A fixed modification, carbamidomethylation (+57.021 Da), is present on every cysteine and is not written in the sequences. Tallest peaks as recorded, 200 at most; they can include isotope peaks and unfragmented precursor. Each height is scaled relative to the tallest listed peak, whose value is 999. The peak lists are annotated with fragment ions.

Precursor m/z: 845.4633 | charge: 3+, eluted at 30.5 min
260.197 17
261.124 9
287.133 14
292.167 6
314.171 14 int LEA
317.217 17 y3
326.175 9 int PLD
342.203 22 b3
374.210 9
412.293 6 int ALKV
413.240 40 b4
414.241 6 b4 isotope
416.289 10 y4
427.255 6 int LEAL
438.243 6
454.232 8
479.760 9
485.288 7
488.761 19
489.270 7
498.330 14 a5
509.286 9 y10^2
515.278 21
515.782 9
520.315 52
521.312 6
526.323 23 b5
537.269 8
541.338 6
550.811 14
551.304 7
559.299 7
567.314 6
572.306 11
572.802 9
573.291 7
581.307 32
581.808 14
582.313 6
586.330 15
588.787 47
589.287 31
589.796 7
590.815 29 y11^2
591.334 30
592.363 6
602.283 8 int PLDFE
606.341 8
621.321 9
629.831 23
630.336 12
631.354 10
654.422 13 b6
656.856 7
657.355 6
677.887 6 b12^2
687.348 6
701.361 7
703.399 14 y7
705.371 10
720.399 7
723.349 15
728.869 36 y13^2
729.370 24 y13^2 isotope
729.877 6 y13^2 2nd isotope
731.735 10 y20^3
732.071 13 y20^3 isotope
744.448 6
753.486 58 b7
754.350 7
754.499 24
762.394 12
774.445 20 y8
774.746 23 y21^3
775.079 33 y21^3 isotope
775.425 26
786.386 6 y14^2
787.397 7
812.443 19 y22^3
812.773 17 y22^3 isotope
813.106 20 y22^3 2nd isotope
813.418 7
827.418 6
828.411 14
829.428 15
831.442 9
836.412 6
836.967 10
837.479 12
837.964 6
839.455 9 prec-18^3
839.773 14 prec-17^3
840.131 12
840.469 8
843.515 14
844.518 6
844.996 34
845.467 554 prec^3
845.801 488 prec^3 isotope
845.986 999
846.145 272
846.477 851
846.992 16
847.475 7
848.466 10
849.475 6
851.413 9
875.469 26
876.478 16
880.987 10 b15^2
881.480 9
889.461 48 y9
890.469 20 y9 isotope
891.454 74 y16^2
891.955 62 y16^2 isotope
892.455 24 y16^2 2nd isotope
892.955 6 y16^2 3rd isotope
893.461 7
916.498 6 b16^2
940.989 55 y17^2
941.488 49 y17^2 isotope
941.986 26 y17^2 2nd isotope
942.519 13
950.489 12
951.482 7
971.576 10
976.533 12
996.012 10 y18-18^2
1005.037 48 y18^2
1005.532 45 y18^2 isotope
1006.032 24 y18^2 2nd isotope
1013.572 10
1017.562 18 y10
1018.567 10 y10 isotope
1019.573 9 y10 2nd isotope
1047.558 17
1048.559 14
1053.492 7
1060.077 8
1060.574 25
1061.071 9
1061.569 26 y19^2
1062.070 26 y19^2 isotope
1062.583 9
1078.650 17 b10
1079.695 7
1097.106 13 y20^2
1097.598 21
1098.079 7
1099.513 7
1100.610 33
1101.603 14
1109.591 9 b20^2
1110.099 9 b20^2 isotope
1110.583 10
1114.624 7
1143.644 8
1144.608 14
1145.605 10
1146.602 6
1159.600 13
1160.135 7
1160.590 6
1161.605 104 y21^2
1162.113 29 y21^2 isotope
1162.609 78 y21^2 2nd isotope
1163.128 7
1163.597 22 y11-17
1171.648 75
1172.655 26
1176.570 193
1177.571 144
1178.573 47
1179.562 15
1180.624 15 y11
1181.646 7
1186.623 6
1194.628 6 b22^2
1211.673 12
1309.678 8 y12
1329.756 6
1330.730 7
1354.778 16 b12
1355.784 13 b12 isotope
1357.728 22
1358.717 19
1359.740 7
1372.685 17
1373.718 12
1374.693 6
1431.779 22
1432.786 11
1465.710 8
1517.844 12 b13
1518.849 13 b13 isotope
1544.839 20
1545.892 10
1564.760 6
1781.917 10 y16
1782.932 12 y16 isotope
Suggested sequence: VLEALKVPLDFEYKDAGTEVVAK [0.99]
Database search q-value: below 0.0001
Protein match: Isocitrate dehydrogenase, NAD-dependent (MXAN_6337, Q1CYR1)
Protein positions: 26-48
Protein's organism: Myxococcus xanthus
Measured neutral mass: 2533.368 Da
Stretches of unproven order: P8-L9, G17-E19, V21-A22
Apparently also in the isolation window: FRVVELVQEAPYLK, charge 2, m/z 845.98; its peaks: y2 260.197, y4 520.315, b5 631.354, y6 720.399, b7 843.515, b8 971.576, b9 1100.610, b10 1171.648

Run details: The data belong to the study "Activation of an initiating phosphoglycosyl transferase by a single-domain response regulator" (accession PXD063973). The biological material was derived from Myxococcus xanthus DK 1622. Conditions of this sample: strain: DK1622 background; material: cells. Proteolysis: trypsin. Measured on Orbitrap Exploris 480 (HCD).